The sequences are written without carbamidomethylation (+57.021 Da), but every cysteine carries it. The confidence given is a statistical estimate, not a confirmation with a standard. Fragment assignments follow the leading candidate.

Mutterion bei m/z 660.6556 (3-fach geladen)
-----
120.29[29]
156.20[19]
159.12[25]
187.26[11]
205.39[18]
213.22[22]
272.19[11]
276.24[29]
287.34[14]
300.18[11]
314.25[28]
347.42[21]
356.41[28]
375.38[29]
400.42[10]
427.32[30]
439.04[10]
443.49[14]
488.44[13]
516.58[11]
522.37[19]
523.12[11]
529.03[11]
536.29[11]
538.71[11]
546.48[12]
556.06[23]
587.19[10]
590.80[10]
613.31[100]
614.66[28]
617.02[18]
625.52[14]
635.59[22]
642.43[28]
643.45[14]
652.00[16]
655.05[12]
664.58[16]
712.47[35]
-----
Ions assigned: 156.20: y1+ +H, 213.22: y2+ +G, 314.25: y3+ +T, 427.32: y4+ +I, 613.31: y6+ +GE, 712.47: y7+ +V, 400.42: y8++ +S, 523.12: y11++ +TGS, 276.24: b3+ +FGA, 375.38: b4+ +V, 522.37: b5+ +F, 655.05: precursor-H2O+++, 159.12: imm(W)
Shortlist:
1. FGAVFLWDTGSSVGEITGH (prob. 99%)
Calculated mass: 1978.9425 Da; Backbone bonds with an ion: 11 of 18; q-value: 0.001; From protein: WD repeat-containing protein 1 (Wdr1, O88342); Neutral mass: 1978.945 Da; Peptide ends: one end was not made by the enzyme; Order not fixed by the main ion series: F1-A3, L6-D8, T9-S11, G14-E15

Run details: Organism of origin: Mus musculus. The proteins were cleaved with trypsin. Peptides were fragmented with HCD and the spectra were recorded on Orbitrap Fusion Lumos. Fragment tolerance: 0.5 m/z.